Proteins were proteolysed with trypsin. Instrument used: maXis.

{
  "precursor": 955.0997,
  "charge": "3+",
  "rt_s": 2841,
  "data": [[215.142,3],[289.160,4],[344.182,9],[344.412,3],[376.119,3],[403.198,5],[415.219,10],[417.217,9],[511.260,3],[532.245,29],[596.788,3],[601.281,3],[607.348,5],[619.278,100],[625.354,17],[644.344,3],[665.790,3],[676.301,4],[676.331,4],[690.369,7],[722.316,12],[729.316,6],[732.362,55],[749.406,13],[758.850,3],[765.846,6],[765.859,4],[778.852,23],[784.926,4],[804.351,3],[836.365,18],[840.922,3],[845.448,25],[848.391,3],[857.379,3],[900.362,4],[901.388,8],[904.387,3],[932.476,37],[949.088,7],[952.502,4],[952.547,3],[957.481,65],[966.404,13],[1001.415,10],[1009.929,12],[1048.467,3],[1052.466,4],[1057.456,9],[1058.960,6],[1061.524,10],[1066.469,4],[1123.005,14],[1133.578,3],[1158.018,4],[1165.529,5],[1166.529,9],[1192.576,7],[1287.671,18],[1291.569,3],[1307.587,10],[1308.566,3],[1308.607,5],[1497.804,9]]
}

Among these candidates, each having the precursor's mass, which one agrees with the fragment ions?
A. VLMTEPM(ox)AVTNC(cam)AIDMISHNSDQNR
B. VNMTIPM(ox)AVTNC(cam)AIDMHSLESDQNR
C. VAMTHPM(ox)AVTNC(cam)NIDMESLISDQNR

(C)
b and y ions that find a matching peak: 7 for A, 6 for B and 20 for C.

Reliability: high, 85%
Next best: VAM(ox)THPMAVTNC(cam)NIDMESLISDQNR (very low, 10%)
Assignments (top candidate):
ion	m/z
y2	289.160
int DME	376.119
b4	403.198
y3	417.217
y4	532.245
y10^2	596.788
y5-H2O	601.281
y5	619.278
b13^2	722.316
y6	732.362
y13-H2O^2	758.850
b14^2	778.852
b15^2	836.365
y7	845.448
y8	932.476
prec-H2O^3	949.088
b17^2	966.404
b18-NH3^2	1001.415
b18^2	1009.929
b19-H2O^2	1057.456
y9	1061.524
b19^2	1066.469
b20^2	1123.005
b21-NH3^2	1158.018
b21^2	1166.529
y10	1192.576
y11	1307.587